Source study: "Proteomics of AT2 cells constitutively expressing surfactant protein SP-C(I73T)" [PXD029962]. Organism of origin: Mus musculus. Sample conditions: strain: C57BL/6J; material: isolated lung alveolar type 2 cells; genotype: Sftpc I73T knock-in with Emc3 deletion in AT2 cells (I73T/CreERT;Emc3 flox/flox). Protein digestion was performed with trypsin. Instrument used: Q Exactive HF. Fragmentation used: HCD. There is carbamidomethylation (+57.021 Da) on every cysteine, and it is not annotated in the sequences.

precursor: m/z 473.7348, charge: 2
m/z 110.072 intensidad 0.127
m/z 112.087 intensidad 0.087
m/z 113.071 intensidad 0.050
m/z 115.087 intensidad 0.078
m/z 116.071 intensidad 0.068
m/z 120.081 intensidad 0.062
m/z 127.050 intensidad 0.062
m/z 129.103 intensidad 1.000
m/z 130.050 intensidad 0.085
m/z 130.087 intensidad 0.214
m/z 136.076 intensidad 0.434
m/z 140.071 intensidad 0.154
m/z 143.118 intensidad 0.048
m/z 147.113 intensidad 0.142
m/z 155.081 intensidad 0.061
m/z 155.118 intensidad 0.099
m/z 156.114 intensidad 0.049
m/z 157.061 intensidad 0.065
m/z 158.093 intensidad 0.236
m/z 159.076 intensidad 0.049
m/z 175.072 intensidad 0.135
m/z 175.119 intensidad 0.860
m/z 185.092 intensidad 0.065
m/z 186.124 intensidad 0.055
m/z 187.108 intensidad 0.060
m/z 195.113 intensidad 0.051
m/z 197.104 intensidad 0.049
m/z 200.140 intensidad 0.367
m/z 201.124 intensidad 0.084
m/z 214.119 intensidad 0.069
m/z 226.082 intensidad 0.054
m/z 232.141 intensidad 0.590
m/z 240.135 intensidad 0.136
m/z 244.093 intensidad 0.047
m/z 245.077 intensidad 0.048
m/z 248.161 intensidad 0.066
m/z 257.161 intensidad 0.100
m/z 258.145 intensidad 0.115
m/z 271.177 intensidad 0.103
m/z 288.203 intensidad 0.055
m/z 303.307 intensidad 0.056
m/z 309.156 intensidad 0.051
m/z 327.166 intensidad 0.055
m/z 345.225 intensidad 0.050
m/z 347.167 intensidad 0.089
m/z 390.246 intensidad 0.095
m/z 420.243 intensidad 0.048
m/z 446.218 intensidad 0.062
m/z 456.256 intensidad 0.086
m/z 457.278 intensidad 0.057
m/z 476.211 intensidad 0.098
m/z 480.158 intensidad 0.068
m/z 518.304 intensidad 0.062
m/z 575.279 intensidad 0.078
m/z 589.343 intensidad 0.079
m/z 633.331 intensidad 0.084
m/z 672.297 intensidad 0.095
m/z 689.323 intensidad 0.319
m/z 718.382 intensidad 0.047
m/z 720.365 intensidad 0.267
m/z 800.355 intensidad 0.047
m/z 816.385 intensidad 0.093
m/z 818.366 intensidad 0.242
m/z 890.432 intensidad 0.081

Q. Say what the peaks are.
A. 175.119 -> y1 | 232.141 -> y2 | 347.167 -> y3 | 476.211 -> y4 | 575.279 -> y5 | 689.323 -> y6 | 818.366 -> y7 | 258.145 -> b2 | 158.093 -> y1-NH3 | 672.297 -> y6-NH3 | 800.355 -> y7-H2O | 240.135 -> b2-H2O | 112.087 -> R-NH3 immonium

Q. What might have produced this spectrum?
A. KENVEDGR (99%)

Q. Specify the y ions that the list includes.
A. y1, y2, y3, y4, y5, y6 and y7.